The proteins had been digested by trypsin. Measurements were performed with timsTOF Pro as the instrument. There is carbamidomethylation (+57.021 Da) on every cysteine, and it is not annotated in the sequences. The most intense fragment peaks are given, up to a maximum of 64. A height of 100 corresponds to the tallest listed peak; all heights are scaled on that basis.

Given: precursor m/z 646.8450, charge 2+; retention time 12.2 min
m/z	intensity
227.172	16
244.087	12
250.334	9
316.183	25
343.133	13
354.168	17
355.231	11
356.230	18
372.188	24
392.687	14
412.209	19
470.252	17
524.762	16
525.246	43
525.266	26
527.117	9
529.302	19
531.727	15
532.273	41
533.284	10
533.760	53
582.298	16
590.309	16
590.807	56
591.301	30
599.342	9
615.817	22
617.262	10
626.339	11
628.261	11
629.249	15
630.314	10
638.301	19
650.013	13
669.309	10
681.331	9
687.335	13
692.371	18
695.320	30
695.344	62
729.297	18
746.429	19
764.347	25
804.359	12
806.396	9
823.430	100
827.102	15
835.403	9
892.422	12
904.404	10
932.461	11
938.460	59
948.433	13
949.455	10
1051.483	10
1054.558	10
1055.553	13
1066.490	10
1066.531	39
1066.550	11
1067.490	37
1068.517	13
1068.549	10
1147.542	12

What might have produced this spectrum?
1. LIQDKYQQTR (confidence 99%)

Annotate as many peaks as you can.
823.430 -> y6; 695.344 -> y5; 938.460 -> y7; 533.760 -> y8++; 525.246 -> y8-NH3++; 532.273 -> y4; 1066.531 -> y8; 470.252 -> b4; 227.172 -> b2; 524.762 -> y8-H2O++; 590.309 -> y9++; 355.231 -> b3; 806.396 -> y6-NH3